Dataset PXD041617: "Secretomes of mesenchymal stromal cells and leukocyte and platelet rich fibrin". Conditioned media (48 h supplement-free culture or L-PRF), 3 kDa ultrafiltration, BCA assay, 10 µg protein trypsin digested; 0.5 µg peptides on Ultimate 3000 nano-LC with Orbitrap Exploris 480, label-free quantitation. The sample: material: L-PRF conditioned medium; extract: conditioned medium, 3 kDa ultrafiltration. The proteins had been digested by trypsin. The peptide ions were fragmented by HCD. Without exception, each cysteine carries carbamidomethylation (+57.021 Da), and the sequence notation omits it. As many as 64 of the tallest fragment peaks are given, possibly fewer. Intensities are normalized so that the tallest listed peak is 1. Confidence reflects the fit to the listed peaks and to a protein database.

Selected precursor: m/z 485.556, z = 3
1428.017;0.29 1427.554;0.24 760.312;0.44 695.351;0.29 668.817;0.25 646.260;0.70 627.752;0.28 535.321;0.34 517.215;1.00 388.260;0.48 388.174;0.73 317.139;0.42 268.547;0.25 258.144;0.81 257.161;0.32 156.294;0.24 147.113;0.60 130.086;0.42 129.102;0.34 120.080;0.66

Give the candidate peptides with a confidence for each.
{"RCAEENCFIQK": "99%"}

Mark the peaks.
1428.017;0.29[unknown] 1427.554;0.24[unknown] 760.312;0.44[b6] 695.351;0.29[y5] 668.817;0.25[unknown] 646.260;0.70[b5] 627.752;0.28[unknown] 535.321;0.34[y4] 517.215;1.00[b4] 388.260;0.48[y3] 388.174;0.73[b3] 317.139;0.42[b2] 268.547;0.25[unknown] 258.144;0.81[y2-NH3] 257.161;0.32[y2-H2O] 156.294;0.24[unknown] 147.113;0.60[y1] 130.086;0.42[y1-NH3] 129.102;0.34[y1-H2O] 120.080;0.66[imm F]

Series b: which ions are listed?
b2, b3, b4, b5 and b6.

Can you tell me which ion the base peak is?
m/z 517.215 is due to b4, that is, the first 4 residues (RCAE), charge 1+.

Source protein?
Complement C3 (C3, P01024), residues 1512 to 1522.

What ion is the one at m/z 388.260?
The peak at m/z 388.260 is y3: the last 3 residues (IQK), charge 1+.